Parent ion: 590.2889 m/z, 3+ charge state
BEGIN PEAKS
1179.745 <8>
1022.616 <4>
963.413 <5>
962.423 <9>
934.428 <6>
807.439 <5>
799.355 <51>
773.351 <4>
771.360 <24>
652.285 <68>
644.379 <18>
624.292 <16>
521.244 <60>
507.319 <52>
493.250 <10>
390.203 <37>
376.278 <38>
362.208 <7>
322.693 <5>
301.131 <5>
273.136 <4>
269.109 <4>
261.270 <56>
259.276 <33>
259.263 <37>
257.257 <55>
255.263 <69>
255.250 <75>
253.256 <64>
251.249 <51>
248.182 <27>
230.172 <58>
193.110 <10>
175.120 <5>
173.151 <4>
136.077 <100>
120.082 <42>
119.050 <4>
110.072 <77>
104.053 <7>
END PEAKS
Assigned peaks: 376.278 = y1 +K[TMT6plex]; 507.319 = y2 +M; 644.379 = y3 +H; 322.693 = y3^2; 807.439 = y4 +Y; 390.203 = b1 +[TMT6plex]-C[Carbamidomethyl]; 521.244 = b2 +M; 652.285 = b3 +M; 799.355 = b4 +F; 962.423 = b5 +Y; 362.208 = a1; 493.250 = a2; 624.292 = a3; 771.360 = a4; 934.428 = a5; 269.109 = int HM; 273.136 = int YH-CO; 301.131 = int YH; 104.053 = immonium M; 110.072 = immonium H; 120.082 = immonium F; 136.077 = immonium Y; 230.172 = cleaved tag
What it could be: {"[TMT6plex]-C[Carbamidomethyl]MMFYYHMK[TMT6plex]": "99%"}
Modifications: a TMT 6/10/11-plex tag on the N-terminus, carbamidomethylation on C1 and a TMT 6/10/11-plex tag on K9
Elemental formula: C75[13C]8H123N15[15N]2O17S4
Theoretical neutral mass: 1767.8375 Da
Mass error: +4.2 ppm
Bonds covered: 8 of 8
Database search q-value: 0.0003
Protein: Metalloendopeptidase (MGAL_10B089820, A0A8B6E910)
Taxon: Mytilus galloprovincialis
Neutral mass: 1767.845 Da

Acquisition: Source species: Mytilus galloprovincialis. Proteins were subjected to digestion with trypsin. Instrument | LTQ Orbitrap Elite.